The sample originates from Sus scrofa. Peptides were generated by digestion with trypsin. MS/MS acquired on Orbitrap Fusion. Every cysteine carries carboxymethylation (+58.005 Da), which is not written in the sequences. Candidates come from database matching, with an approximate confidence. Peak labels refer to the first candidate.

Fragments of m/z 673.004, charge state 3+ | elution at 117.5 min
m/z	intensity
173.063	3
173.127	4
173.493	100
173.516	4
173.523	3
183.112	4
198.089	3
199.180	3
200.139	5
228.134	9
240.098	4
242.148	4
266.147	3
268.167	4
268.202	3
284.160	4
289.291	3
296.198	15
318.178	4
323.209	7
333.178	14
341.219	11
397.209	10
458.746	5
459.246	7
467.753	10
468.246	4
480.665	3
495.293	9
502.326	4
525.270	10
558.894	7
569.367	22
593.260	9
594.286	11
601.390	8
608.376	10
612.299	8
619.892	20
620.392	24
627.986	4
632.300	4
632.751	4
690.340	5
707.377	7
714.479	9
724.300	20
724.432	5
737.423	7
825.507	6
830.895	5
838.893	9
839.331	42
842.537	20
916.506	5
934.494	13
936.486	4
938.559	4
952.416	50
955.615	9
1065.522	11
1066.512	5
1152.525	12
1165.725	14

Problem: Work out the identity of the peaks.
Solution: 333.178 (y3), 593.260 (y5), 724.300 (y6), 839.331 (y7), 952.416 (y8), 1152.525 (y10), 838.893 (y15++), 228.134 (b2), 341.219 (b3), 495.293 (b5), 608.376 (b6), 737.423 (b7), 323.209 (b3-H2O), 934.494 (b9-H2O), 200.139 (a2), 268.167 (IPG internal), 397.209 (PGLE internal), 525.270 (PGLEQ internal), 612.299 (PGLEQS internal)

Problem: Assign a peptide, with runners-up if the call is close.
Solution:
- QVIPGLEQSLLDMCVGEK: confident, 99%

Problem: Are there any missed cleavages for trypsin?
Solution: No, none.

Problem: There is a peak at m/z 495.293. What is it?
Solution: Assignment for m/z 495.293: b5, i.e. the first 5 residues (QVIPG), charge 1+.